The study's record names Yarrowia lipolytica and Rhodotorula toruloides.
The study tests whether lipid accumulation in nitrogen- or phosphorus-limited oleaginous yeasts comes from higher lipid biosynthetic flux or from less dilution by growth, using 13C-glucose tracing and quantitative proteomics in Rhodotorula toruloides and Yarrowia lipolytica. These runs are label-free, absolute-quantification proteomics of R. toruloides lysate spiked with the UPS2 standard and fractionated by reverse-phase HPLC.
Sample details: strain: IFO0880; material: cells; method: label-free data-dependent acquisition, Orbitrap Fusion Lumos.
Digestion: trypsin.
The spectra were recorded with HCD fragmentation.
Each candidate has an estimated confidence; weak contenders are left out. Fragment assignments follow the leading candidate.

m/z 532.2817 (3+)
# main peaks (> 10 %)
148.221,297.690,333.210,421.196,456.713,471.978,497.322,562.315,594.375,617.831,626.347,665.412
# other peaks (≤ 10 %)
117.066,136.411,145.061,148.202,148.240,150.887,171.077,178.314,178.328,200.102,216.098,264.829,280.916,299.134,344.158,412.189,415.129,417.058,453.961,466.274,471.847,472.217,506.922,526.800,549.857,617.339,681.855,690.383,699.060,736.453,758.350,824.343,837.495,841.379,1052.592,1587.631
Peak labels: 497.322 y4+; 594.375 y5+ +P; 297.690 y5++; 665.412 y6+ +A; 333.210 y6++; 736.453 y7+ +A; 837.495 y8+ +T; 1052.592 y10+ +SQ; 526.800 y10++; 562.315 y11++ +A; 626.347 y12++ +Q; 690.383 y13++ +Q; 145.061 b2+ +SG; 216.098 b3+ +A; 344.158 b4+ +Q; 472.217 b5+ +Q; 758.350 b8+ +ASQ; 617.339 y12-H2O++; 617.831 y12-NH3++; 681.855 y13-NH3++; 841.379 b9-H2O+; 117.066 a2+
Best hit: SGAQQASQTAAPPPRK, 99%
Modifications: none
Molecular formula: C66H111N23O23
Error: +0.6 ppm
Matched intensity: 65%
Bond coverage: 10 of 15
Residues whose order the peaks leave open: S1-G2, S7-Q8, P13-K16